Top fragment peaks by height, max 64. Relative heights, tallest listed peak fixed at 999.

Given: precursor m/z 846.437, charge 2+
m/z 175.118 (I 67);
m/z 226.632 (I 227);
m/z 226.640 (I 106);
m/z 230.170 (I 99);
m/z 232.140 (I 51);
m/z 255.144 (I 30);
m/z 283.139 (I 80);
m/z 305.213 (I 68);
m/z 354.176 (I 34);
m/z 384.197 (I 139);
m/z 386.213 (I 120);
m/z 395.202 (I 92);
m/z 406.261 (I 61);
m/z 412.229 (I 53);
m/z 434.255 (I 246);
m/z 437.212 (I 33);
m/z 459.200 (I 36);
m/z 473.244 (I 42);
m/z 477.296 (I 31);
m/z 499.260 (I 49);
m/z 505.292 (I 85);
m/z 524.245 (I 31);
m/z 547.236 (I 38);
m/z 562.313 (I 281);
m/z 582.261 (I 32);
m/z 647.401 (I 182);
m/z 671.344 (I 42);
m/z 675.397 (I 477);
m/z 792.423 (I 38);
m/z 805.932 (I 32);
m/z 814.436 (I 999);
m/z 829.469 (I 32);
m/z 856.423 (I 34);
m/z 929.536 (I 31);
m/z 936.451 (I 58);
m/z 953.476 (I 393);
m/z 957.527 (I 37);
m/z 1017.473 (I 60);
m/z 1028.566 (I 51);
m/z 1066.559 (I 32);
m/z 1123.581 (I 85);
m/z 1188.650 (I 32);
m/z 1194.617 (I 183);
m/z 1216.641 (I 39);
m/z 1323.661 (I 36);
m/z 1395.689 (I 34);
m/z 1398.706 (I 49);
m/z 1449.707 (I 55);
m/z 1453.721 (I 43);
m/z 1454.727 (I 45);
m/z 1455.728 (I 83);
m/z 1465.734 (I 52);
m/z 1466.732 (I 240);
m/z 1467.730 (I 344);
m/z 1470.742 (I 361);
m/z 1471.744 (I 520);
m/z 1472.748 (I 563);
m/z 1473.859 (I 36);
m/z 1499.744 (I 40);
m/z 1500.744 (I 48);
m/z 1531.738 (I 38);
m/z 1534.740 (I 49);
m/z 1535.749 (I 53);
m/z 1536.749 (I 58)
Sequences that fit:
#1 [+304.2071]-EAGLPGQATSPM[+15.9949]GR - 99%
PTMs: a TMTpro tag on the N-terminus and oxidation on M12 | Monoisotopic mass: 1690.8633 Da | Neutral mass: 1690.859 Da | Residues whose order the peaks leave open: P5-G6, T9-S10, P11-M12
Assignments: 175.118 = y1 | 232.140 = y2 | 1017.473 = y10 | 434.255 = b1 | 505.292 = b2 | 562.313 = b3 | 675.397 = b4 | 829.469 = b6 | 957.527 = b7 | 1028.566 = b8 | 1216.641 = b10 | 412.229 = y4-CH4SO | 459.200 = y4-NH3 | 499.260 = y5-CH4SO | 671.344 = y7-CH4SO | 856.423 = y9-CH4SO | 953.476 = y10-CH4SO | 1066.559 = y11-CH4SO | 1123.581 = y12-CH4SO | 1194.617 = y13-CH4SO | 1499.744 = b13-H2O | 406.261 = a1 | 477.296 = a2 | 647.401 = a4 | 929.536 = a7 | 1188.650 = a10 | 814.436 = precursor-CH4SO^2 | 283.139 = internal PGQ | 354.176 = internal PGQA | 305.213 = tag ion | 1500.744 = b13-H2O iso1

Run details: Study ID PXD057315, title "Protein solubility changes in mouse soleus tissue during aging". Derived from Mus musculus. Proteins were subjected to digestion with trypsin. Mass spectrometer Orbitrap Exploris 480, fragmentation HCD.